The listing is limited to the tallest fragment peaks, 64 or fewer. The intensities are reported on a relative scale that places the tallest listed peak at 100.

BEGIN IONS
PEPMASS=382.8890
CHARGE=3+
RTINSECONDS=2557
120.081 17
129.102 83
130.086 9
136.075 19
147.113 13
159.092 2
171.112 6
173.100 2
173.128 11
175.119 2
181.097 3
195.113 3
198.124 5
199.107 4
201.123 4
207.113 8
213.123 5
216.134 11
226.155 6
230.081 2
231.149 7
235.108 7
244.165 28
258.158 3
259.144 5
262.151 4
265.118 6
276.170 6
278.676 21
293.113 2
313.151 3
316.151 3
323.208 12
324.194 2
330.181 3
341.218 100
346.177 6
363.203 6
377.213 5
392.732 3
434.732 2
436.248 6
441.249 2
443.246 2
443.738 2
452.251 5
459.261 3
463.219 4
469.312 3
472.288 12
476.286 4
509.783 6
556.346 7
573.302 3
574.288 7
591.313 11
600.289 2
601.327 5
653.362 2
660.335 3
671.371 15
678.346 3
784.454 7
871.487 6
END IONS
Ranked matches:
* KFSLDSKPPK 0.99
Formula: C53H87N13O15
Precursor error: +0.6 ppm
Intensity explained: 85%
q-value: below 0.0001
Source protein: Pyruvate:ferredoxin oxidoreductase (nifJ, A0A3E2VL12)
Location: 1116-1125
Organism: Enterocloster citroniae
Order not shown by the fragments: none
Interpreted peaks: y3 341.218; y1-H2O 129.102; y2 244.165; y5^2 278.676; F immonium 120.081; y6 671.371; y1 147.113; y3-H2O 323.208; SL-CO internal 173.128; SK internal 216.134; b5 591.313; y1-NH3 130.086; FS-CO internal 207.113; b5-NH3 574.288; FS internal 235.108; y7 784.454; y5 556.346; y2-H2O 226.155; y3^2 171.112; y9^2 509.783; b3 363.203; y8^2 436.248; b2 276.170; b3-NH3 346.177; y8 871.487; precursor-NH3^3 377.213; SK-H2O internal 198.124; b8^2 452.251; b2-NH3 259.144; SL internal 201.123; b4 476.286; FSLD internal 463.219; b2-H2O 258.158; PP internal 195.113; SLD internal 316.151; b6 678.346; y4 469.312; b5-H2O 573.302; y7^2 392.732; b6-H2O 660.335; b4-NH3 459.261; b8-NH3^2 443.738; b8-H2O^2 443.246; b3-H2O^2 173.100; y6-H2O 653.362; y3-NH3 324.194

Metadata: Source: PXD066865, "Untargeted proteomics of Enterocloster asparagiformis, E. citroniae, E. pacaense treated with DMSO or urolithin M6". Proteolysis was carried out with trypsin. What were the spectra measured on? Orbitrap Fusion.